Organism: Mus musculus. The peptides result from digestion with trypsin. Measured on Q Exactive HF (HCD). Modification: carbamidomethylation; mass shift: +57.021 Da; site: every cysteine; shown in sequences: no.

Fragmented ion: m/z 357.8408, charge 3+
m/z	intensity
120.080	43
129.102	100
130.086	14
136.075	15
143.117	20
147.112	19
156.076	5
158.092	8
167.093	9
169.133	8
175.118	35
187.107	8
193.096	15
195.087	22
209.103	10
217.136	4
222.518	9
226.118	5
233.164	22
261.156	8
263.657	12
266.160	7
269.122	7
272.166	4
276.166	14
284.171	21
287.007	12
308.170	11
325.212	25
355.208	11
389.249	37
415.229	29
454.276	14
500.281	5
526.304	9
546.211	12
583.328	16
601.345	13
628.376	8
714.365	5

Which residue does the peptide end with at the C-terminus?
It is arginine (R).

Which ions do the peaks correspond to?
y1: 175.12
y2: 276.17
y3: 389.25
y4: 526.30
y4²⁺: 263.66
y5: 583.33
y6: 714.37
b2: 195.09
b5: 546.21
y1-NH3: 158.09
a2: 167.09
internal GHL: 308.17
Y immonium: 136.08

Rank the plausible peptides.
* HGYMGHLTR 0.99